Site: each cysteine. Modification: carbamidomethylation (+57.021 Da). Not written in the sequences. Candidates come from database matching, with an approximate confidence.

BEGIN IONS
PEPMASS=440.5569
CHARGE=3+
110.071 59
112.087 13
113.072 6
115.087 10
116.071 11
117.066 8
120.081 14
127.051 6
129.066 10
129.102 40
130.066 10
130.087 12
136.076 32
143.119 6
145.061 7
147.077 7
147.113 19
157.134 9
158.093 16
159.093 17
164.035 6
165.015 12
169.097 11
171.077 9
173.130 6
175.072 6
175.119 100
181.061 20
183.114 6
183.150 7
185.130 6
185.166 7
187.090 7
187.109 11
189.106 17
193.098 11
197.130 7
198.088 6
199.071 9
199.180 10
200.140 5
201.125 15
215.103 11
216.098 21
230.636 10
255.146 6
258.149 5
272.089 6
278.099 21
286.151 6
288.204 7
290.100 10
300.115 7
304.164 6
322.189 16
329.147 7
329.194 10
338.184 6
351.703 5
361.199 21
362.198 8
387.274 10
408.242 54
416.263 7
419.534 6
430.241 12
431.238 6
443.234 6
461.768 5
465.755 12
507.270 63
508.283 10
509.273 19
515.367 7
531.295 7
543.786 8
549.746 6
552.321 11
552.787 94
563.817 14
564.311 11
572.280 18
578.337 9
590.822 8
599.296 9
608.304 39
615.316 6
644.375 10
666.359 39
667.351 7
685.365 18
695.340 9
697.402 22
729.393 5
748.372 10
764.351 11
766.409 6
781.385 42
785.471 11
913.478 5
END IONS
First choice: SQSSDLLERER
Certainty: 0.99
Modifications: none
Formula: C52H90N18O22
Theoretical neutral mass: 1318.6477 Da
Precursor mass error: +0.9 ppm
Bonds covered: 8 of 10
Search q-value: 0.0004
Organism: Homo sapiens
Neutral mass: 1318.649 Da
Residues whose order the peaks leave open: S1-Q2, L7-E8
Matched peaks: 175.12: y1+; 552.79: y9++; 408.24: y6++; 608.30: y10-NH3++; 216.10: b2+; 509.27: y8++; 572.28: y4-NH3+; 685.37: y5-NH3+; 158.09: y1-NH3+; 112.09: Imm-R-NH3; 465.76: y7++; 290.10: int SSD; 230.64: y3++; 199.07: b2-NH3+; 543.79: y9-H2O++; 198.09: b2-H2O+; 304.16: y2+; 272.09: int SSD-H2O; 286.15: y2-H2O+; 443.23: y3-NH3+; 913.48: y7-NH3+; 351.70: y5++

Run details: The sample was sourced from Homo sapiens. Sample details: material: integrin adhesion complexes from keratinocytes; time: 72 h culture; extract: DTBP-crosslinked integrin adhesion complex isolation, in-gel trypsin digestion. Digestion protease: trypsin. Instrument of acquisition: Q Exactive HF.